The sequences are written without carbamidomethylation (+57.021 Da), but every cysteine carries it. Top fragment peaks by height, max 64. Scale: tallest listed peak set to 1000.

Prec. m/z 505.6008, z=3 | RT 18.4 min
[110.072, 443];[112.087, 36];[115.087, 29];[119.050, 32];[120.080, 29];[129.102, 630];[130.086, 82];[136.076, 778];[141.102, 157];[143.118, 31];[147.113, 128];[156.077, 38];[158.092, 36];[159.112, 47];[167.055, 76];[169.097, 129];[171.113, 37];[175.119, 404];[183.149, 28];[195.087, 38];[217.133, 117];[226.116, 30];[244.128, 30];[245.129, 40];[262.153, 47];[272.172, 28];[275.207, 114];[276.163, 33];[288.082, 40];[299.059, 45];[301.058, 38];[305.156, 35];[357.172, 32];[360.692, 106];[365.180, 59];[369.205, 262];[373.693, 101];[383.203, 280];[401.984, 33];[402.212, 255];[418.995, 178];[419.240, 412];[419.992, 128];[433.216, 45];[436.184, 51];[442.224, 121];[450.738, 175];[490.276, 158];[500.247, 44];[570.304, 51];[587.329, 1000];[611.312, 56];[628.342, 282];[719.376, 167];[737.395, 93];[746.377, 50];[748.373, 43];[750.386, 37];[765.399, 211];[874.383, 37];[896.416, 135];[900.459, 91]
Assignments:
- 175.119: y1
- 419.240: y3
- 490.276: y4
- 587.329: y5
- 750.386: y6
- 628.342: b5
- 765.399: b6
- 383.203: b6 2+
- 158.092: y1-NH3
- 402.212: y3-NH3
- 570.304: y5-NH3
- 611.312: b5-NH3
- 748.373: b6-NH3
- 141.102: PA-CO internal
- 169.097: PA internal
- 217.133: PF-CO internal
- 245.129: PF internal
- 500.247: VRED internal
- 110.072: imm. H
- 112.087: imm. R-NH3
- 120.080: imm. F
- 136.076: imm. Y
Leading candidate: KVREDHYPAPFR - near certain
Modifications: none
Molecular formula: C69H103N21O18
Monoisotopic mass: 1513.7790 Da
Matched intensity: 59%
Bond coverage: 6 of 11
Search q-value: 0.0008
Residues whose order the peaks leave open: K1-D5, P10-F11

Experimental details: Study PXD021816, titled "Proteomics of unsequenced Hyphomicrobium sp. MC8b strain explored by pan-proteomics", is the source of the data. Species of origin: Hyphomicrobium sp. MC8b. Sample details: strain: MC8b; material: cells; medium: mineral minimal medium; time: exponential phase; genome: PRJEB40967. Enzyme: trypsin. The mass spectrometer was Q Exactive HF.